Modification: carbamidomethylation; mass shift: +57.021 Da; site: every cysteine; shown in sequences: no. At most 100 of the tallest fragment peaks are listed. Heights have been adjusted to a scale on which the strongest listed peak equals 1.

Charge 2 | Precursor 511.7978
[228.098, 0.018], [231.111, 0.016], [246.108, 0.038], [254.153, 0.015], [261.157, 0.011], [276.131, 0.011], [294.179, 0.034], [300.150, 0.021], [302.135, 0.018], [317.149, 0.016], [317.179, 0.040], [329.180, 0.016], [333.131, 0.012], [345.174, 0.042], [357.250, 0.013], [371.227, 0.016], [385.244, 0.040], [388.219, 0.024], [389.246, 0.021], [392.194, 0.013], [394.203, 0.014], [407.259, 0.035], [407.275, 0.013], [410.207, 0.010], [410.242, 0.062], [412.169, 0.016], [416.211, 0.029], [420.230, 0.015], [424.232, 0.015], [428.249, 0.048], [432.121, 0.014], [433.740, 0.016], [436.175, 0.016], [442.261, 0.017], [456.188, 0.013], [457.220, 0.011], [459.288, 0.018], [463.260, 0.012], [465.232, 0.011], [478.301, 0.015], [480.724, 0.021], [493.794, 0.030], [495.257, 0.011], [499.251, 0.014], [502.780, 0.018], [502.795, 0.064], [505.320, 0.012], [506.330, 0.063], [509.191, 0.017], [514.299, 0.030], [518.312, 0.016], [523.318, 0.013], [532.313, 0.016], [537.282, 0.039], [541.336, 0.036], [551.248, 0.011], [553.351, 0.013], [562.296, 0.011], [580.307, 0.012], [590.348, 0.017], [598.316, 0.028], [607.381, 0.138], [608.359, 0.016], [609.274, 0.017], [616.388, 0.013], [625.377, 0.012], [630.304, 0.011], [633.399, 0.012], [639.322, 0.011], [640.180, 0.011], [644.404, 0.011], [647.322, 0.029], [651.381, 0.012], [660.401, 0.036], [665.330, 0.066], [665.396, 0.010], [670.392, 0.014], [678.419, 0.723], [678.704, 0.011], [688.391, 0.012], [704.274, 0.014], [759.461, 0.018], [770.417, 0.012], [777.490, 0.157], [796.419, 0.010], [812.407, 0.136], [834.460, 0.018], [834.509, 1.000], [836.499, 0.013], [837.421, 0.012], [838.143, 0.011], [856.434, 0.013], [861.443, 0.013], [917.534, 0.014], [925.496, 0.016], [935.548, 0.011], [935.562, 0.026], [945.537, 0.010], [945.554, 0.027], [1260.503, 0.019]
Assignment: STGVATVIFK - 0.99
Chemical formula: C47H79N11O14
Theoretical neutral mass: 1021.5808 Da
Precursor mass error: +0.2 ppm
Matched intensity: 66%
Bonds covered: 8 of 9
Precursor neutral mass: 1021.581 Da
Peak labels: y(2) 294.179 | y(3) 407.259 | y(4) 506.330 | y(5) 607.381 | y(6) 678.419 | y(7) 777.490 | y(7)(2+) 389.246 | y(8) 834.509 | y(9) 935.562 | b(3) 246.108 | b(4) 345.174 | b(5) 416.211 | y(5)-NH3 590.348 | y(6)-H2O 660.401 | y(7)-H2O 759.461 | y(9)-H2O 917.534 | b(3)-H2O 228.098 | b(6)-H2O 499.251 | b(7)-H2O 598.316 | a(4) 317.179 | a(5) 388.219 | precursor-H2O(2+) 502.795 | internal TGVA 329.180 | internal VATV 371.227 | internal ATVI 385.244

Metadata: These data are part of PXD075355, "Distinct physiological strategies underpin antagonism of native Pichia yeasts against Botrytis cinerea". Organisms in this study: Pichia kudriavzevii and Pichia kluyveri. Tryptic peptides (200 ng) separated on nanoElute C18 column with 20-min gradient; timsTOF Pro 2, DDA-PASEF, m/z 100–1700, label-free; identification with PEAKS. Conditions of this sample: material: cells from culture; treatment: mono-culture. The digest was prepared with trypsin. Acquisition instrument: timsTOF Pro.